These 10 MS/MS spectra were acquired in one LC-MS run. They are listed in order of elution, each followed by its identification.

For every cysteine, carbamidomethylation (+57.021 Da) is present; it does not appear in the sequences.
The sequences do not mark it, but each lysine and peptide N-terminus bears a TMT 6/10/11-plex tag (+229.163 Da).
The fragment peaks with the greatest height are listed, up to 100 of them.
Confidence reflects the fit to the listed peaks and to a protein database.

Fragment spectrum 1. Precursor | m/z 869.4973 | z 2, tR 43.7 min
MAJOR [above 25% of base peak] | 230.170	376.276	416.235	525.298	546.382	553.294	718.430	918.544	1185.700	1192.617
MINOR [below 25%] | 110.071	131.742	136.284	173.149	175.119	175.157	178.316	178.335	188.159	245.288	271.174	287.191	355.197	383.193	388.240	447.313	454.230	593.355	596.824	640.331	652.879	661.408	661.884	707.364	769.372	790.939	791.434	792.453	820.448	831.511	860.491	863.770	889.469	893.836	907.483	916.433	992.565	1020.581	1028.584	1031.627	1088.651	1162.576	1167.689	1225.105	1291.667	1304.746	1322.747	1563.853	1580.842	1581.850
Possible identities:
1. GEHPGLSIGDVAK - 99%
Calculated monoisotopic mass: 1736.9827 Da
Annotated peaks: 110.071: imm. H, 230.170: whole tag, 287.191: b1, 355.197: int PGLS, 376.276: y1, 388.240: a2, 416.235: b2, 447.313: y2, 525.298: a3, 546.382: y3, 553.294: b3, 593.355: y10 2+, 652.879: y11-H2O 2+, 661.408: y4, 661.884: y11 2+, 707.364: b5, 718.430: y5, 792.453: a6, 820.448: b6, 831.511: y6, 860.491: precursor-H2O 2+, 889.469: b7-H2O, 907.483: b7, 918.544: y7, 1031.627: y8, 1088.651: y9, 1167.689: y10-H2O, 1185.700: y10, 1192.617: b10, 1304.746: y11-H2O

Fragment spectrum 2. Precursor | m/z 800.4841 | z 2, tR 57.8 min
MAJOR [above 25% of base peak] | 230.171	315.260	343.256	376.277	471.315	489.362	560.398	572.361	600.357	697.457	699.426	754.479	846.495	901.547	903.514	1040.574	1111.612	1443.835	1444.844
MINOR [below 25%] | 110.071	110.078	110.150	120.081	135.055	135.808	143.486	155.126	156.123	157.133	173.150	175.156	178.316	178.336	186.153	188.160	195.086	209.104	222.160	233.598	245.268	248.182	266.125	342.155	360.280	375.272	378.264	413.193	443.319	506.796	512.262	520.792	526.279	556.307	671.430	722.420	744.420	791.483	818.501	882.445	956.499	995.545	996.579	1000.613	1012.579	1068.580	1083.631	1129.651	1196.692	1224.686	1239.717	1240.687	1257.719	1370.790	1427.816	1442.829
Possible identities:
1. LQEVFGHAIK - 99%
Calculated monoisotopic mass: 1598.9550 Da
Annotated peaks: 110.071: imm. H, 120.081: imm. F, 195.086: int GH, 209.104: int HA, 230.171: whole tag, 266.125: int GHA, 315.260: a1, 342.155: int FGH, 343.256: b1, 376.277: y1, 413.193: int FGHA, 443.319: a2, 471.315: b2, 489.362: y2, 520.792: b7 2+, 556.307: b8 2+, 560.398: y3, 572.361: a3, 600.357: b3, 671.430: a4, 697.457: y4, 699.426: b4, 754.479: y5, 791.483: precursor-H2O 2+, 818.501: a5, 846.495: b5, 901.547: y6, 903.514: b6, 1000.613: y7, 1012.579: a7, 1040.574: b7, 1111.612: b8, 1129.651: y8, 1224.686: b9, 1239.717: y9-H2O, 1240.687: y9-NH3, 1257.719: y9

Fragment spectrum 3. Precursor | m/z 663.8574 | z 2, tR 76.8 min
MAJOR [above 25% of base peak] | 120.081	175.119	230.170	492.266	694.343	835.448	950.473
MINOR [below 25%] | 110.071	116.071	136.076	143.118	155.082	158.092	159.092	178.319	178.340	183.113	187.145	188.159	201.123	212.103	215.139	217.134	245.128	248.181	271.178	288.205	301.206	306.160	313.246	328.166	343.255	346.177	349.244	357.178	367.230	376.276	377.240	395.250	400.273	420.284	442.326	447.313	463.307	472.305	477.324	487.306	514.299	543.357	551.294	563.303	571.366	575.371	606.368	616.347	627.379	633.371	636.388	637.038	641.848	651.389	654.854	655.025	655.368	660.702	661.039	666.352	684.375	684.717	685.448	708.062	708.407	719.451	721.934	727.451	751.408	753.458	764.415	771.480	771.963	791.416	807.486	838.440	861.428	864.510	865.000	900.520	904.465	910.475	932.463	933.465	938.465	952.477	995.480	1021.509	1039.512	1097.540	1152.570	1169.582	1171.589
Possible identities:
1. FDAMPFTLR - 99%
Calculated monoisotopic mass: 1325.7005 Da
Annotated peaks: 120.081: imm. F, 158.092: y1-NH3, 175.119: y1, 187.145: int TL-CO, 215.139: int TL, 217.134: int PF-CO, 230.170: whole tag, 245.128: int PF, 271.178: y2-NH3, 288.205: y2, 328.166: int PFT-H2O, 346.177: int PFT, 349.244: a1, 377.240: b1, 492.266: b2, 563.303: b3, 616.347: y5-NH3, 633.371: y5, 654.854: precursor-H2O 2+, 666.352: a4, 694.343: b4, 764.415: y6, 835.448: y7, 910.475: a6, 932.463: y8-H2O, 938.465: b6, 950.473: y8, 1021.509: b7-H2O, 1039.512: b7

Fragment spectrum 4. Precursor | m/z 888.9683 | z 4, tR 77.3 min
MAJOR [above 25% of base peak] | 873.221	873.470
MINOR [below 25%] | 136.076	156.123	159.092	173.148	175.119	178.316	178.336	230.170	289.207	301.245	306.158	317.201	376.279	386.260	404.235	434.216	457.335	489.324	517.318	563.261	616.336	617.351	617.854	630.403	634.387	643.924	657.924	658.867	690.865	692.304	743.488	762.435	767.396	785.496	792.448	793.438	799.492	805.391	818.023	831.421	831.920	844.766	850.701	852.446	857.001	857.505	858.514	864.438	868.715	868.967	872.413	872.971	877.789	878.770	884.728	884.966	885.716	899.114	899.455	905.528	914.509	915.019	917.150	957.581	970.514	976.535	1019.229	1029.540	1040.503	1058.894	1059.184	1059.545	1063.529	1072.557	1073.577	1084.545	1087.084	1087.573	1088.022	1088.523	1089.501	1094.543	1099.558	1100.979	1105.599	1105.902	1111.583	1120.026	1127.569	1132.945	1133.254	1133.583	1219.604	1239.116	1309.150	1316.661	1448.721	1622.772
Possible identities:
1. SSILLDVKPWDDETDM(ox)AKLEECVR - 99%
Calculated monoisotopic mass: 3551.8460 Da
Annotated peaks: 159.092: imm. W, 175.119: y1, 230.170: whole tag, 289.207: a1, 317.201: b1, 404.235: b2, 434.216: y3, 489.324: a3, 517.318: b3, 563.261: y4, 617.351: y8 2+, 617.854: y8 2+ M+1, 630.403: b4, 657.924: b8 2+, 658.867: y9-CH4SO 2+, 690.865: y9 2+, 692.304: y5, 743.488: b5, 799.492: b10 2+, 805.391: y6, 857.001: b11 2+, 857.505: b11 2+ M+1, 858.514: b6, 872.971: precursor-CH4SO 4+, 873.221: precursor-CH4SO 4+ M+1, 873.470: precursor-CH4SO 4+ M+2, 899.114: y18 3+, 899.455: y18 3+ M+1, 914.509: b12 2+, 915.019: b12 2+ M+1, 957.581: b7, 970.514: b13-NH3 2+, 1087.084: b15 2+, 1088.022: y16-CH4SO 2+, 1088.523: y16-CH4SO 2+ M+1, 1120.026: y16 2+

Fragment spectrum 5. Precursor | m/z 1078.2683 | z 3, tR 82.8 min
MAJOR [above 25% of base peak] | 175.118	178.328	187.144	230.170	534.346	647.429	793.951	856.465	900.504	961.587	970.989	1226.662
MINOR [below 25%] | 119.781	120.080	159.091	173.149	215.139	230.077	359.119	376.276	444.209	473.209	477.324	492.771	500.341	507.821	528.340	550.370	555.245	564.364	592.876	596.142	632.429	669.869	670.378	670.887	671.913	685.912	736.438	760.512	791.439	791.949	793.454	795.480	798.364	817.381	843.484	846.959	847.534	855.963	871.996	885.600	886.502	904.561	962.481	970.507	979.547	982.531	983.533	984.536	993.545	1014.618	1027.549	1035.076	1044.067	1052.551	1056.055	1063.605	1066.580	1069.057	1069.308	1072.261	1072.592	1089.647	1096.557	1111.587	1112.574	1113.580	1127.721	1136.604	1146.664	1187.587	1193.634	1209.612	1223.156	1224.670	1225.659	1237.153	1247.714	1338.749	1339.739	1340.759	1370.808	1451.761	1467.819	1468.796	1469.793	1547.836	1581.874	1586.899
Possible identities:
1. GQIKEIGWTDVGGWTGQGGSILGTK - 99%
Calculated monoisotopic mass: 3231.7860 Da
Annotated peaks: 159.091: imm. W, 230.170: whole tag, 376.276: y1, 477.324: y2, 500.341: a3, 507.821: b5 2+, 528.340: b3, 534.346: y3, 564.364: b6 2+, 592.876: b7 2+, 647.429: y4, 685.912: b8 2+, 736.438: b9 2+, 760.512: y5, 793.951: b10 2+, 843.484: b11 2+, 871.996: b12 2+, 885.600: b4, 900.504: b13 2+, 904.561: y7, 961.587: y8, 984.536: b14-H2O 2+, 993.545: b14 2+, 1035.076: b15-H2O 2+, 1044.067: b15 2+, 1072.261: precursor-H2O 3+, 1072.592: b16 2+, 1089.647: y9, 1127.721: b6, 1136.604: b17 2+, 1146.664: y10, 1193.634: b19 2+, 1237.153: b20 2+, 1247.714: y11, 1370.808: b8, 1547.836: y14, 1586.899: b10

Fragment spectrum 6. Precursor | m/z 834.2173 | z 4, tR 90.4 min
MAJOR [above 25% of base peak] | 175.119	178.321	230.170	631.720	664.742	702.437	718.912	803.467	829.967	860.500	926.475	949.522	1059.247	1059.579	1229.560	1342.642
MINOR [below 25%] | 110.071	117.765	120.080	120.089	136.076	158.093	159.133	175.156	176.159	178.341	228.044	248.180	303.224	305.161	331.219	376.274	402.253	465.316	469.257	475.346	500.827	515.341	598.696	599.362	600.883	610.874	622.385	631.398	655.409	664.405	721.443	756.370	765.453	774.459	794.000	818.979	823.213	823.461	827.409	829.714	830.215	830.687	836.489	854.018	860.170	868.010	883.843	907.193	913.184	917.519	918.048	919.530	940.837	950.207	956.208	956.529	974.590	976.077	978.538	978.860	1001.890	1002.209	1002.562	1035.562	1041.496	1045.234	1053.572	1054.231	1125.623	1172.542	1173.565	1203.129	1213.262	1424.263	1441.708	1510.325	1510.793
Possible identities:
1. TAIGKAGYTDKVVIGMDVAASEFFR - 99%
Calculated monoisotopic mass: 3332.8411 Da
Annotated peaks: 120.080: imm. F, 136.076: imm. Y, 158.093: y1-NH3, 175.119: y1, 230.170: whole tag, 303.224: a1, 305.161: y2-NH3, 331.219: b1, 402.253: b2, 465.316: b5 2+, 469.257: y3, 500.827: b6 2+, 515.341: b3, 598.696: b11 3+, 610.874: b8 2+, 631.720: b12 3+, 664.742: b13 3+, 702.437: b14 3+, 718.912: b10 2+, 721.443: b15 3+, 756.370: y6, 803.467: b17 3+, 827.409: y7, 829.714: precursor-H2O 4+, 829.967: precursor-NH3 4+, 830.215: precursor-NH3 4+ M+1, 836.489: b18 3+, 860.170: b19 3+, 860.500: b19 3+ M+1, 883.843: b20 3+, 926.475: y8, 949.522: y15 2+, 1001.890: y24 3+, 1041.496: y9, 1172.542: y10, 1203.129: y20 2+, 1229.560: y11, 1342.642: y12, 1441.708: y13

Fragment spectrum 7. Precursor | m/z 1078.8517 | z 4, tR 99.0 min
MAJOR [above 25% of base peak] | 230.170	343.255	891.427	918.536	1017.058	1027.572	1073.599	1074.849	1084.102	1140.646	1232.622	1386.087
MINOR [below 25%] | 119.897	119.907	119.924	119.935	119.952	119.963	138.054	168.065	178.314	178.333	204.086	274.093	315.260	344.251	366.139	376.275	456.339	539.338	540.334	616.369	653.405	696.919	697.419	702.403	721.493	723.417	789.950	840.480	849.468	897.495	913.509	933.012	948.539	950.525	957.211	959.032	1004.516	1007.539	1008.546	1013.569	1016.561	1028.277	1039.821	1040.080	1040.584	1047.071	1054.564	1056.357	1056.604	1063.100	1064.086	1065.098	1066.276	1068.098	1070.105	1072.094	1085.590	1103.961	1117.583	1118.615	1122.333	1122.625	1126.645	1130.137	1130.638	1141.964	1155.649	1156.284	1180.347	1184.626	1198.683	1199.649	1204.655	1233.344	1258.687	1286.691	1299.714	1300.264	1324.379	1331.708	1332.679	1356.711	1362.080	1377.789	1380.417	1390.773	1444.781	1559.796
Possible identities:
1. LICCDILDVLDKHLIPAANTGESKVFYYK - 99%
Calculated monoisotopic mass: 4311.3822 Da
Annotated peaks: 230.170: whole tag, 315.260: a1, 343.255: b1, 376.275: y1, 456.339: b2, 539.338: y2, 616.369: b3, 653.405: y6 2+, 696.919: y7 2+, 697.419: y7 2+ M+1, 702.403: y3, 721.493: int KHLI, 789.950: y9 2+, 840.480: y10 2+, 849.468: y4, 891.427: b5, 897.495: y11 2+, 918.536: y18 3+, 933.012: y12 2+, 948.539: y5, 950.525: b12-NH3 2+, 959.032: b12 2+, 1004.516: b6, 1008.546: y14-NH3 2+, 1017.058: y14 2+, 1027.572: b13 2+, 1065.098: y15-NH3 2+, 1073.599: y15 2+, 1084.102: b14 2+, 1117.583: b7, 1130.137: y16 2+, 1130.638: y16 2+ M+1, 1140.646: b15 2+, 1198.683: y17 2+, 1232.622: b8, 1258.687: b27 3+, 1444.781: b10, 1559.796: b11

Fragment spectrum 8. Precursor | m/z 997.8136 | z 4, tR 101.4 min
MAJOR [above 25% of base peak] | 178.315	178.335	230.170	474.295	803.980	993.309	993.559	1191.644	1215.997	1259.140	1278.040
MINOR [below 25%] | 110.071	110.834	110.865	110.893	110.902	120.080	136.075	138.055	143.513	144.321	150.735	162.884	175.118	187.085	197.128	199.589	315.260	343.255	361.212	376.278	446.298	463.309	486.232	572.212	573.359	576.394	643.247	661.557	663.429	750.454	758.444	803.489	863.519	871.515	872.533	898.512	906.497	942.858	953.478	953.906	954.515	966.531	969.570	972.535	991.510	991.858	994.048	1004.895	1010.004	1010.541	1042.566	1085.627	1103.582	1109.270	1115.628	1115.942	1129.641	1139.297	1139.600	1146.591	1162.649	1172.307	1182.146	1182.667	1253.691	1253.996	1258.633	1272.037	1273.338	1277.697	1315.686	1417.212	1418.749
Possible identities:
1. IMVANIEEVLQRGEALSALDSKANNLSSLSK - 99%
Calculated monoisotopic mass: 3987.2283 Da
Annotated peaks: 230.170: whole tag, 315.260: a1, 343.255: b1, 376.278: y1, 446.298: a2, 463.309: y2, 474.295: b2, 573.359: b3, 576.394: y3, 663.429: y4, 750.454: y5, 758.444: b5, 803.980: y11 2+, 871.515: b6, 906.497: b14 2+, 942.858: b22 3+, 966.531: b23 3+, 993.309: precursor-H2O 4+, 993.559: precursor-NH3 4+, 1042.566: b25 3+, 1109.270: b27 3+, 1115.628: y27 3+, 1139.297: y28 3+, 1162.649: y9, 1172.307: y29 3+, 1182.146: y19 2+, 1182.667: b20-H2O 2+, 1191.644: b20 2+, 1215.997: y30 3+

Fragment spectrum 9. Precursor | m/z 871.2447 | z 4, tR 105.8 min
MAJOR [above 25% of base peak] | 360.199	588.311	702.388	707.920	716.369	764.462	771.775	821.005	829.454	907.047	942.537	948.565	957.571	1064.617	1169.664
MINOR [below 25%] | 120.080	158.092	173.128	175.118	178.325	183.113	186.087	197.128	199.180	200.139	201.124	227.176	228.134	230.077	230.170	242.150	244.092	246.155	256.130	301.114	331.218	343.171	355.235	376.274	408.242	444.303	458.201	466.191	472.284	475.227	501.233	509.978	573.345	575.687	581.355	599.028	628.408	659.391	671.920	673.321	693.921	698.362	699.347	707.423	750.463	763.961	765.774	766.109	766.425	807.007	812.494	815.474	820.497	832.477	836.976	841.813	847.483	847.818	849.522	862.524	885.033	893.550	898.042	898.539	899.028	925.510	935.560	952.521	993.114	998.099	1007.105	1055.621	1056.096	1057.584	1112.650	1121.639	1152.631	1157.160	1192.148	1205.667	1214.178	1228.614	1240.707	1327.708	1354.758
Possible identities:
1. TIEELQNKILTATVDNANILLQIDNAR - 99%
Calculated monoisotopic mass: 3480.9557 Da
Annotated peaks: 158.092: y1-NH3, 173.128: int TV-CO, 175.118: y1, 183.113: int TV-H2O, 186.087: int NA, 199.180: int IL-CO, 200.139: int NI-CO, 201.124: int TV, 227.176: int IL, 228.134: int NI, 230.077: int DN, 230.170: whole tag, 242.150: int LQ, 246.155: y2, 301.114: int DNA, 331.218: b1, 343.171: y3-NH3, 355.235: int LLQ, 360.199: y3, 444.303: b2, 458.201: y4-NH3, 475.227: y4, 573.345: b3, 588.311: y5, 698.362: y6-H2O, 699.347: y6-NH3, 702.388: b4, 707.920: b8 2+, 716.369: y6, 764.462: b9 2+, 812.494: b10-NH3 2+, 815.474: b5, 821.005: b10 2+, 829.454: y7, 862.524: b11-H2O 2+, 898.042: b12-H2O 2+, 898.539: b12-NH3 2+, 907.047: b12 2+, 942.537: y8, 948.565: b13-H2O 2+, 957.571: b13 2+, 998.099: b14-H2O 2+, 1007.105: b14 2+, 1055.621: y9, 1056.096: b15-NH3 2+, 1057.584: b7, 1064.617: b15 2+, 1121.639: b16 2+, 1152.631: y10-NH3, 1157.160: b17 2+, 1169.664: y10, 1205.667: b18-NH3 2+, 1214.178: b18 2+, 1240.707: y11, 1354.758: y12

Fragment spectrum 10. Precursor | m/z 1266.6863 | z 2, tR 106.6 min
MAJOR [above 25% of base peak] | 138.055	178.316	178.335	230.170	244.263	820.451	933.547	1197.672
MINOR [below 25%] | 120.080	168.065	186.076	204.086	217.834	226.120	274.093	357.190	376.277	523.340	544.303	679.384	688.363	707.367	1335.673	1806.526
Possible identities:
1. WQYLLMAAEPYETIAFK - 90%
Calculated monoisotopic mass: 2531.3540 Da
Annotated peaks: 120.080: imm. F, 230.170: whole tag, 376.277: y1, 523.340: y2, 544.303: b2, 679.384: a3, 707.367: b3, 820.451: b4, 933.547: b5, 1197.672: y8, 1335.673: b9

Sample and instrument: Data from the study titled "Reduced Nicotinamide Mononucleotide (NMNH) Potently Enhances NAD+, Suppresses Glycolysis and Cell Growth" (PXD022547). Sampled organism(s): Homo sapiens. Sample details: material: cultured cells. Digestion was done with trypsin. Spectra were acquired by HCD fragmentation; the instrument was Orbitrap Fusion Lumos.